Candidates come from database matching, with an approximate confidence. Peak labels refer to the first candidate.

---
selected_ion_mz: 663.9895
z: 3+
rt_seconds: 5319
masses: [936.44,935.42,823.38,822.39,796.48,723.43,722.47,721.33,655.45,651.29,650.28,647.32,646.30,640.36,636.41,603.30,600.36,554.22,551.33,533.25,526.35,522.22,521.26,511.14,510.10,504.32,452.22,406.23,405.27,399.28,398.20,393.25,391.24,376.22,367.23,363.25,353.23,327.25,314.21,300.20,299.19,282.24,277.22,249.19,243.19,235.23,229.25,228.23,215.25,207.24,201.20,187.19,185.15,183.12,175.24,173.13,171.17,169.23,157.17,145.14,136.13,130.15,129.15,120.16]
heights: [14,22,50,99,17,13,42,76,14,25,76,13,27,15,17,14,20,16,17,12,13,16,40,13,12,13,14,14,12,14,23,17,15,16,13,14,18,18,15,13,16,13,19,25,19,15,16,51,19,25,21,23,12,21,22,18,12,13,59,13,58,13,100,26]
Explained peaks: 175.24 (y1 +R), 393.25 (y2 +W(diox)), 521.26 (y3 +Q), 650.28 (y4 +E), 721.33 (y5 +A), 822.39 (y6 +T), 935.42 (y7 +L), 157.17 (b2 +GV), 228.23 (b3 +A), 391.24 (b4 +Y), 554.22 (b5 +Y), 796.48 (b7 +IE), 129.15 (a2), 363.25 (a4), 136.13 (immonium Y), 522.22 (y3 isotope), 651.29 (y4 isotope), 722.47 (y5 isotope), 823.38 (y6 isotope), 936.44 (y7 isotope)
Assignment: GVAYYIEASTLTAEQW(diox)R
Confidence: probable
Next best: none
Modified residues: dioxidation on W16; Calculated mass: 1988.9480 Da; Mass error: -0.7 ppm; Share of listed intensity explained: 53%; Bond coverage: 12 of 16; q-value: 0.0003; Measured neutral mass: 1988.947 Da

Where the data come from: Sample conditions: organism: Salmonella enterica serovar Typhimurium; material: cells; medium: M9CA medium with glucose. Protease for the digest: trypsin. Run on Orbitrap Fusion Lumos. Fragment masses are of low resolution, good to about 0.5 m/z.